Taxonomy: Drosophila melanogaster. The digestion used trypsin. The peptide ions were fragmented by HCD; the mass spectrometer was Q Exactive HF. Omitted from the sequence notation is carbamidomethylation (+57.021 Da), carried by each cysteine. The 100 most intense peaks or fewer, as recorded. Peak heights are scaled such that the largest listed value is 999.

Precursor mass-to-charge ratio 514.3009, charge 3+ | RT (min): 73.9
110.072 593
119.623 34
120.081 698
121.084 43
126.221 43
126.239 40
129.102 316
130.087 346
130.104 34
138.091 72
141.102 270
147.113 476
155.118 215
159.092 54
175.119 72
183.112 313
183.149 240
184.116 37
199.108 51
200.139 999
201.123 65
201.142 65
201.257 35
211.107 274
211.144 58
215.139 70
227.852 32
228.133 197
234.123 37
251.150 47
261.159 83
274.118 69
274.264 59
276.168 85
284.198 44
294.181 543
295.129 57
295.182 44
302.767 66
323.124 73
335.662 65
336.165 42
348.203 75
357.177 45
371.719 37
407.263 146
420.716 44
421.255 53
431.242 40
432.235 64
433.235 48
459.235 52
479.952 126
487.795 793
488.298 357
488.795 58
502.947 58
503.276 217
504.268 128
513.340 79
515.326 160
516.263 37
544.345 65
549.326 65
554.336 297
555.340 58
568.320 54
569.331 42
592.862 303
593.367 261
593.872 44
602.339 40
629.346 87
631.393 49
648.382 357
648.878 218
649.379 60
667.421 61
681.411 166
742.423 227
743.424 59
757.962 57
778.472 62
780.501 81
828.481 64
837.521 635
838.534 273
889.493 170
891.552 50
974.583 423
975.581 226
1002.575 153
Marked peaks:
147.113	y1 +K
294.181	y2 +F
407.263	y3 +L
554.336	y4 +F
667.421	y5 +I
780.501	y6 +L
837.521	y7 +G
974.583	y8 +H
487.795	y8^2+
544.345	y9^2+ +I
592.862	y10^2+ +P
228.133	b2 +NL
357.177	b3 +E
129.102	y1-18
130.087	y1-17
648.382	y11-18^2+
211.107	b2-17
200.139	a2
183.149	int(PI-28)
211.144	int(PI)
251.150	int(IH)
261.159	int(IF)
284.198	int(GLI)
348.203	int(PIH)
421.255	int(IHGL)
631.393	int(PIHGLI)
110.072	immonium H
120.081	immonium F
121.084	immonium F iso1
130.104	y1-18 iso1
201.142	a2 iso1
295.182	y2 iso1
488.298	y8^2+ iso1
488.795	y8^2+ iso2
555.340	y4 iso1
593.367	y10^2+ iso1
593.872	y10^2+ iso2
648.878	y11-18^2+ iso1
649.379	y11-18^2+ iso2
975.581	y8 iso1
What it could be:
#1 NLEPIHGLIFLFK, secure, 99%
Molecular formula: C76H117N17O17
Precursor error: -0.3 ppm
Share of listed intensity explained: 68%
Cleavages seen: 11 of 12
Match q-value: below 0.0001
Organism: Drosophila melanogaster
Observed mass: 1539.881 Da
Stretches of unproven order: N1-L2